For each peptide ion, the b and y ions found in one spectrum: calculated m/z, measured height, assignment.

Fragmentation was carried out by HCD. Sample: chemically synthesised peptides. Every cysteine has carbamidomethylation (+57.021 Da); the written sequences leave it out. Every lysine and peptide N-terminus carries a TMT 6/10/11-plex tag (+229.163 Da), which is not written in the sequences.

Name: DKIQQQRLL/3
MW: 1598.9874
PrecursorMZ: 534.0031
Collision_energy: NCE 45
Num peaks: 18
132.102 130 y1
245.186 120 y2
345.197 669 b1
351.731 629 b2++
401.287 130 y3
408.273 879 b3++
449.777 10 y7++
472.302 999 b4++
529.346 120 y4
536.332 509 b5++
600.361 350 b6++
628.406 270 y8++
657.404 210 y5
702.455 40 b2
785.463 220 y6
815.539 30 b3
898.547 100 y7
943.598 40 b4

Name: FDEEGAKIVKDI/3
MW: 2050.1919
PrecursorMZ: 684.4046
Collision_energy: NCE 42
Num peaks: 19
377.239 350 b1
492.266 999 b2
587.402 80 y6++
604.387 470 y3
618.337 579 b7++
621.308 350 b3
622.921 70 y7++
651.431 300 y8++
674.879 370 b8++
703.455 470 y4
715.953 150 y9++
724.414 280 b9++
750.351 360 b4
780.474 260 y10++
807.372 170 b5
816.539 240 y5
837.988 170 y11++
878.409 250 b6
1235.667 60 b7

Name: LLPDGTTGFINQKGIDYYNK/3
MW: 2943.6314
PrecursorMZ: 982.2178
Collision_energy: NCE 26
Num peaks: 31
343.254 410 b1
376.276 90 y1
456.338 999 b2
490.319 60 y2
653.382 70 y3
668.418 460 b4
729.922 80 y8++
793.951 70 y9++
816.445 509 y4
826.487 30 b6
850.972 150 y10++
907.514 50 y11++
922.538 260 b13++
931.472 120 y5
951.048 90 b14++
1007.591 150 b15++
1009.559 60 y13++
1044.556 30 y6
1060.083 50 y14++
1065.104 549 b16++
1101.578 130 y7
1131.625 50 b9
1139.118 509 y16++
1146.636 30 b17++
1196.631 50 y17++
1228.167 40 b18++
1244.709 60 b10
1245.157 679 y18++
1285.189 30 b19++
1301.699 120 y19++
1358.752 70 b11

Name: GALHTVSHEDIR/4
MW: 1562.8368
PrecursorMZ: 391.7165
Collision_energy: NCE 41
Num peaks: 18
175.119 380 y1
287.192 350 b1
288.203 999 y2
304.690 140 b4++
335.169 60 y5++
355.213 80 b5++
358.229 819 b2
378.685 20 y6++
403.230 100 y3
448.264 10 b7++
471.313 559 b3
532.273 110 y4
608.372 50 b4
669.331 40 y5
709.419 10 b5
756.363 90 y6
855.432 20 y7
956.480 10 y8

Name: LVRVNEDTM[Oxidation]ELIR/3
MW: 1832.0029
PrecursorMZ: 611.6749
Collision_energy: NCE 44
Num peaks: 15
175.119 999 y1
288.203 120 y2
299.716 170 b3++
343.254 569 b1
349.250 10 b4++
401.287 260 y3
406.271 70 b5++
442.323 380 b2
470.793 120 b6++
528.306 579 b7++
530.330 140 y4
578.830 150 b8++
652.348 20 b9++
1055.605 90 b7
1156.652 30 b8

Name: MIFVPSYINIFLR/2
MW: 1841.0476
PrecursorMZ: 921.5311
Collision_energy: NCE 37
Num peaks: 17
175.119 280 y1
361.211 759 b1
435.271 40 y3
474.295 629 b2
621.363 839 b3
662.398 50 y5
720.432 669 b4
904.516 100 b6
938.546 30 y7
1025.578 60 y8
1067.580 130 b7
1122.631 999 y9
1180.664 40 b8
1221.699 220 y10
1294.707 100 b9
1368.767 440 y11
1481.851 250 y12

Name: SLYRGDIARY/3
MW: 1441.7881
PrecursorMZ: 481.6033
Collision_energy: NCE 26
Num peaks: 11
182.081 220 y1
375.229 230 b4++
409.219 100 y3
430.286 290 b2
461.253 999 b6++
517.795 150 b7++
522.303 619 y4
553.314 270 b8++
593.350 130 b3
631.364 180 b9++
694.352 320 y6

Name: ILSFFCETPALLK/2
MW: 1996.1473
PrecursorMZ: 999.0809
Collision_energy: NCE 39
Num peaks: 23
343.254 999 b1
376.276 839 y1
456.338 619 b2
489.360 450 y2
543.370 599 b3
602.444 240 y3
673.481 50 y4
690.439 330 b4
770.534 759 y5
837.507 260 b5
871.581 190 y6
997.538 130 b6
1000.624 80 y7
1126.580 200 b7
1160.655 110 y8
1227.628 160 b8
1307.723 90 y9
1395.718 50 b10
1454.792 40 y10
1508.802 30 b11
1541.823 50 y11
1621.886 20 b12
1654.908 30 y12

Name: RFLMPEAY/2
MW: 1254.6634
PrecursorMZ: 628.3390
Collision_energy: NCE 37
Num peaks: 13
182.081 549 y1
253.118 160 y2
386.271 130 b1
389.236 310 b4++
437.762 280 b5++
479.214 160 y4
502.283 999 b6++
533.340 60 b2
537.802 200 b7++
646.424 180 b3
777.464 460 b4
1003.560 430 b6
1074.597 50 b7

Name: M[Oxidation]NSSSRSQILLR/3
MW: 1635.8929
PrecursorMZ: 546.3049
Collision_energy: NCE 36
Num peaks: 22
175.119 999 y1
288.203 100 y2
365.235 20 y6++
377.206 30 b1
401.287 180 y3
443.285 40 y7++
454.727 50 b6++
486.801 130 y8++
491.249 40 b2
514.371 160 y4
530.317 250 y9++
562.272 140 b8++
573.833 70 y10++
578.281 70 b3
618.814 200 b9++
630.855 360 y11++
642.430 150 y5
665.313 50 b4
675.356 240 b10++
729.462 400 y6
731.898 100 b11++
752.345 20 b5

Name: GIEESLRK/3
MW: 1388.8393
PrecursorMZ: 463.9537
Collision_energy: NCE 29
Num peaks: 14
266.692 30 y2++
287.192 30 b1
323.234 70 y3++
366.750 999 y4++
376.276 330 y1
400.276 130 b2
431.271 909 y5++
495.793 30 y6++
507.793 130 b7++
529.318 619 b3
552.335 20 y7++
658.361 589 b4
745.393 250 b5
858.477 50 b6

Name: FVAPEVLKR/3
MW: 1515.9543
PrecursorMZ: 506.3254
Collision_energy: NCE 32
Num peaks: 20
175.119 350 y1
266.692 40 y2++
323.234 20 y3++
372.768 999 y4++
377.239 170 b1
476.307 200 b2
485.816 170 y6++
521.335 210 y7++
532.377 20 y2
547.344 579 b3
570.869 370 y8++
644.397 360 b4
671.929 589 b8++
744.529 30 y4
773.440 699 b5
872.508 140 b6
970.625 200 y6
985.592 40 b7
1041.662 80 y7
1140.730 30 y8

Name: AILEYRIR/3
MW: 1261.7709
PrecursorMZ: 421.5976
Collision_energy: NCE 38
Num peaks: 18
175.119 360 y1
222.656 30 y3++
288.203 170 y2
301.207 480 b1
304.187 999 y4++
368.709 10 y5++
414.291 789 b2
425.251 60 y6++
444.304 10 y3
481.793 110 y7++
488.295 100 b6++
527.375 350 b3
607.367 40 y4
656.418 220 b4
736.410 40 y5
819.481 20 b5
849.494 40 y6
962.578 10 y7

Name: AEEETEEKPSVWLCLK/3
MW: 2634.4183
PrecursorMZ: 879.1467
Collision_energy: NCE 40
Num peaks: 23
301.207 350 b1
376.276 999 y1
430.250 360 b2
489.360 330 y2
559.292 310 b3
616.357 40 y8++
649.390 539 y3
688.335 340 b4
702.867 320 b8++
751.393 60 b9++
762.474 320 y4
789.383 190 b5
794.909 210 b10++
844.443 160 b11++
859.507 30 y10++
918.425 310 b6
937.483 100 b12++
948.554 280 y5
994.025 40 b13++
1047.468 310 b7
1134.654 40 y7
1231.707 260 y8
1404.726 50 b8